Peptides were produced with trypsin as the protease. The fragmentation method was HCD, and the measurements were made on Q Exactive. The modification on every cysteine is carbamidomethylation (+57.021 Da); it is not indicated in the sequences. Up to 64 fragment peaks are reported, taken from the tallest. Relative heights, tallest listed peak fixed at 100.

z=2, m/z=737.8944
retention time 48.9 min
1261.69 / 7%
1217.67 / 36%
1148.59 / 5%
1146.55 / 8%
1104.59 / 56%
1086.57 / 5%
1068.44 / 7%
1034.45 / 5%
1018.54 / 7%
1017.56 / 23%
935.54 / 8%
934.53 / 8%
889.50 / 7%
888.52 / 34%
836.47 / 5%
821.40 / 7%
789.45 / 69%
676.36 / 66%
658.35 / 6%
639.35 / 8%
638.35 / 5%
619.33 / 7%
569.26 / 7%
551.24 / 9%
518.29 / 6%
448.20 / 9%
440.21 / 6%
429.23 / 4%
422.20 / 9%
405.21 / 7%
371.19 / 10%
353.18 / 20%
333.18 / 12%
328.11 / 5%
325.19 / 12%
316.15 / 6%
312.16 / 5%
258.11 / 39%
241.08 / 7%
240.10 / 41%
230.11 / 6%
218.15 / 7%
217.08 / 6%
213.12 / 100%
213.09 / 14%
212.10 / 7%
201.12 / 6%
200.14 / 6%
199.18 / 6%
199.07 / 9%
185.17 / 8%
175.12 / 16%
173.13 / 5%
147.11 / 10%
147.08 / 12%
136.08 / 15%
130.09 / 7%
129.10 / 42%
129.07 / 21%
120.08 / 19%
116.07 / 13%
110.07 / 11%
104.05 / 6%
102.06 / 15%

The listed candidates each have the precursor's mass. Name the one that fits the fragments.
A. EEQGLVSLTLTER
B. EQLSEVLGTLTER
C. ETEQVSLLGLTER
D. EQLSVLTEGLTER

(B)

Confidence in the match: 0.99
Peak annotations: 102.06: a1, 173.13: int(LS-28), 175.12: y1, 199.07: int(SE-18), 201.12: int(LS), 217.08: int(SE), 230.11: a2, 240.10: b2-18, 241.08: b2-17, 258.11: b2, 316.15: int(SEV), 353.18: b3-18, 371.19: b3, 405.21: y3, 429.23: int(LSEV), 440.21: b4-18, 518.29: y4, 569.26: b5-18, 658.35: y6-18, 676.36: y6, 789.45: y7, 888.52: y8, 1017.56: y9, 1086.57: y10-18, 1104.59: y10, 1217.67: y11